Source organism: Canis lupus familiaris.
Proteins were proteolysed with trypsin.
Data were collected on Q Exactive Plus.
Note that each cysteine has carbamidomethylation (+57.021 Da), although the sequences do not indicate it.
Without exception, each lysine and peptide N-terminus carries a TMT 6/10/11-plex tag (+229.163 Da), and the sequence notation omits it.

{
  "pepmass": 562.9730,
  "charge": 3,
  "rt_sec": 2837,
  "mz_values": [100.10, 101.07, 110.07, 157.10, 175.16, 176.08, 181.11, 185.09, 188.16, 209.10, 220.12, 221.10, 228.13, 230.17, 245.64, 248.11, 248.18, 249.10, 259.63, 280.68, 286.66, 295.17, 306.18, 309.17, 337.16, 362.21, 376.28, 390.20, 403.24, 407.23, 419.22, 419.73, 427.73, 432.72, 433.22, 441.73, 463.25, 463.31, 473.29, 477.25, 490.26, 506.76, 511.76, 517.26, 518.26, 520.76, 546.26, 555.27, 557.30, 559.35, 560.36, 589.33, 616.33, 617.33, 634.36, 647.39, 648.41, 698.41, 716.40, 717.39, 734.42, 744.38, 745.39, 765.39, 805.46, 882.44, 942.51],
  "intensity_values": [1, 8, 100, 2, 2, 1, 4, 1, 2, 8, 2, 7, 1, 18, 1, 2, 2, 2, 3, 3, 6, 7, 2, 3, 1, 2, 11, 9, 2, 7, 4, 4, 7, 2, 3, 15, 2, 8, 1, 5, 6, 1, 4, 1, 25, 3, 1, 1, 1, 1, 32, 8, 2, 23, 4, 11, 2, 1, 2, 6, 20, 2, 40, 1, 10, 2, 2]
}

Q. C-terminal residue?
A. Lysine [K].

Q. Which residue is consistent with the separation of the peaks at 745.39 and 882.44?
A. A gap of 137.05 fits histidine (H), residue mass 137.06.

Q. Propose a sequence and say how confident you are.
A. CQVQHASSPSK [0.99]

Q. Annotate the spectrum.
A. 376.28 [y1], 463.31 [y2], 560.36 [y3], 280.68 [y3^2], 647.39 [y4], 734.42 [y5], 805.46 [y6], 403.24 [y6^2], 390.20 [b1], 518.26 [b2], 617.33 [b3], 745.39 [b4], 882.44 [b5], 441.73 [b5^2], 477.25 [b6^2], 520.76 [b7^2], 463.25 [y7-17^2], 432.72 [b5-18^2], 433.22 [b5-17^2], 511.76 [b7-18^2], 555.27 [b8-18^2], 362.21 [a1], 490.26 [a2], 589.33 [a3], 717.39 [a4], 557.30 [parent-17^3], 157.10 [int. SP-28], 181.11 [int. HA-28], 185.09 [int. SP], 209.10 [int. HA], 228.13 [int. QV], 337.16 [int. QHA], 101.07 [Q immonium], 110.07 [H immonium], 230.17 [intact tag]

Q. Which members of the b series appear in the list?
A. b1, b2, b3, b4, b5, b6 and b7.

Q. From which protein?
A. Ig-like domain-containing protein (A0A8C0Q611), residues 193 to 203 (other genes whose proteins hold it: 3).

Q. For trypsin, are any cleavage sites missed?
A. None were missed.